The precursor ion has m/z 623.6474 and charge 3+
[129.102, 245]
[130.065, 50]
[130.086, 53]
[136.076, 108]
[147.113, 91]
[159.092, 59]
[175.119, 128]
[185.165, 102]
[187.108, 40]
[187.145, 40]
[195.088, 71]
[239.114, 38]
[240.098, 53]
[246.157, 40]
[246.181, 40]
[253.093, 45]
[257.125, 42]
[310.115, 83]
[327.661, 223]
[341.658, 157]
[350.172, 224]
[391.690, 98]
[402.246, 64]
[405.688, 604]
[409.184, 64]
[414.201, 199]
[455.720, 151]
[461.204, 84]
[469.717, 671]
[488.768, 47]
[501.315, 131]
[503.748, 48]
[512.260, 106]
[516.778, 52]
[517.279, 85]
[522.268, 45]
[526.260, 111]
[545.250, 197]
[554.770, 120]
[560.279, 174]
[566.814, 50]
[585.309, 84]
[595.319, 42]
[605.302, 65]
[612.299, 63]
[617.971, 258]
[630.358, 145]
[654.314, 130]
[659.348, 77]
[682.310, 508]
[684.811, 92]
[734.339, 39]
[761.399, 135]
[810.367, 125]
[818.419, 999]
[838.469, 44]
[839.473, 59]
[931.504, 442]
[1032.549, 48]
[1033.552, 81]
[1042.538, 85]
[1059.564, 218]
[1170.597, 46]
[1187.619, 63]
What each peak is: 175.119 [y1 +R], 402.246 [y3 +LN], 501.315 [y4 +V], 630.358 [y5 +E], 761.399 [y6 +M], 818.419 [y7 +G], 931.504 [y8 +I], 1059.564 [y9 +Q], 1187.619 [y10 +Q], 545.250 [b5], 682.310 [b6 +H], 341.658 [b6²⁺], 810.367 [b7 +Q], 405.688 [b7²⁺], 469.717 [b8²⁺ +Q], 526.260 [b9²⁺ +I], 554.770 [b10²⁺ +G], 684.811 [b12²⁺ +ME], 734.339 [b13²⁺ +V], 1042.538 [y9-NH3], 1170.597 [y10-NH3], 585.309 [y10-H2O²⁺], 461.204 [b8-NH3²⁺], 654.314 [a6], 617.971 [precursor-NH3³⁺], 257.125 [int. QQ]
Peptide: GREMAHQQIGMEVLNR (high, 99%)
PTMs: none
Error: +3.1 ppm
Cleavages seen: 10 of 15
Observed mass: 1867.920 Da
Residues the ladder does not order: G1-A5, L14-N15

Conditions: Cleavage enzyme: trypsin. Note that the data were acquired on Q Exactive HF with HCD fragmentation.